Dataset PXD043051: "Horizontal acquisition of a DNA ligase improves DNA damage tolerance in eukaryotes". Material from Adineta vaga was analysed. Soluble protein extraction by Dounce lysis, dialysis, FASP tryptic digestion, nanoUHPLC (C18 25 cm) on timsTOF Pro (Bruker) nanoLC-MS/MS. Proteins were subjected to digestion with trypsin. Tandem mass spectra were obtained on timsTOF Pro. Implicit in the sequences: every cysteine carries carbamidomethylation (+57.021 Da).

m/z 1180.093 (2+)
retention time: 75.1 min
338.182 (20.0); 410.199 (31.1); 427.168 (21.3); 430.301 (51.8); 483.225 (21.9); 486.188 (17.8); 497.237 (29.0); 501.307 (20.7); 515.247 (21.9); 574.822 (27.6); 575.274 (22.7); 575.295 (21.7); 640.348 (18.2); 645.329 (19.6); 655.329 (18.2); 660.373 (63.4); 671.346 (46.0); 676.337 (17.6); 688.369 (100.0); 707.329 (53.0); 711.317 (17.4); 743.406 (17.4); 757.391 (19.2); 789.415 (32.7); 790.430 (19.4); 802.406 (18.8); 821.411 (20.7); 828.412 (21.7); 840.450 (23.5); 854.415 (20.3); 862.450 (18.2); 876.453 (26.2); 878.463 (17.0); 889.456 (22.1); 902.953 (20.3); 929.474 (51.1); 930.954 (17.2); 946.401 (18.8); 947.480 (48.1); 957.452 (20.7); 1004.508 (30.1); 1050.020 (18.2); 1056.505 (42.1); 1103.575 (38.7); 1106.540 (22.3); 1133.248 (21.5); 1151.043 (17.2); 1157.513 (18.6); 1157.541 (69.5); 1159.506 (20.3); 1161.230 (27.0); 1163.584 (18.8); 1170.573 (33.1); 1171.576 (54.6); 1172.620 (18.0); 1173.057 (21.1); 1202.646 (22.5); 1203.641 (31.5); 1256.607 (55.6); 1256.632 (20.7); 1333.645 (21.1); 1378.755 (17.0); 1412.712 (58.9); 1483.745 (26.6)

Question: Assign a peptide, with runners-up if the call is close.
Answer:
1. LENAFLTSAGVVTTTNSLDSYR (confidence 99%)

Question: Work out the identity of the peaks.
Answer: 338.182 -> y2+; 410.199 -> b4-H2O+; 575.274 -> b5+; 660.373 -> a6+; 671.346 -> b6-NH3+; 688.369 -> b6+; 789.415 -> b7+; 854.415 -> y7+; 876.453 -> b8+; 929.474 -> b9-H2O+; 947.480 -> b9+; 1004.508 -> b10+; 1050.020 -> y20-H2O++; 1056.505 -> y9+; 1103.575 -> b11+; 1157.541 -> y10+; 1171.576 -> p-NH3++; 1202.646 -> b12+; 1203.641 -> b12+ iso1; 1256.607 -> y11+; 1412.712 -> y13+; 1483.745 -> y14+

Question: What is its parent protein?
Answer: Fork-head domain-containing protein (EDS130_LOCUS23671, A0A814U7S0, Adineta ricciae), residues 328 to 349; it is shared, with other genes numbering 2.